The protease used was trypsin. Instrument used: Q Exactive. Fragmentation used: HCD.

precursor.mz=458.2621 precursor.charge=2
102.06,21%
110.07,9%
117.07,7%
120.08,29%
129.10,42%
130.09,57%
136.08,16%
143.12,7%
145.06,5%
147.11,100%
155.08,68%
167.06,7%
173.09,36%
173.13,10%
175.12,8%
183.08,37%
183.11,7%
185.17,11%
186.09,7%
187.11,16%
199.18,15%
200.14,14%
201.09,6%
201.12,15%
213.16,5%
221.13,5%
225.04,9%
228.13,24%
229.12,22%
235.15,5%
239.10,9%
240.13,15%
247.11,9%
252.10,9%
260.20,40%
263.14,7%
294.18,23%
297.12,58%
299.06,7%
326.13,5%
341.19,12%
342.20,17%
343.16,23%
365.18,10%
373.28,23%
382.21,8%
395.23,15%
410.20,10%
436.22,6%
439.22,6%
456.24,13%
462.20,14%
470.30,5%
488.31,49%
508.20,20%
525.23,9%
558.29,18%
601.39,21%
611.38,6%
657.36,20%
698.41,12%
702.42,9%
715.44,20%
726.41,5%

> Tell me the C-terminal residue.
K (lysine).

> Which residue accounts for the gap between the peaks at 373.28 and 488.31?
Gap 115.03: aspartate (D), residue mass 115.03.

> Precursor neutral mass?
Subtract 1.00728 from the m/z and multiply the result by 2: 914.510 Da.

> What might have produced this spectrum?
EANLDLIK
P(correct): 99%
Could also be: n/a

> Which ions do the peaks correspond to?
y1 +K 147.11
y2 +I 260.20
y3 +L 373.28
y4 +D 488.31
y5 +L 601.39
y6 +N 715.44
b2 +EA 201.09
y1-H2O 129.10
y1-NH3 130.09
y4-H2O 470.30
y6-NH3 698.41
b2-H2O 183.08
b3-H2O 297.12
b4-H2O 410.20
b5-H2O 525.23
a1 102.06
a2 173.09
internal-AN 186.09
internal-NL-CO 200.14
internal-LD-CO 201.12
internal-NL 228.13
internal-LD 229.12
internal-LDL 342.20
internal-NLD 343.16
internal-NLDL 456.24

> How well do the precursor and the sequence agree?
Calc. m/z 458.2609, error +2.6 ppm.

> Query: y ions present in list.
y1, y2, y3, y4, y5 and y6.

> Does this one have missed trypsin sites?
None present.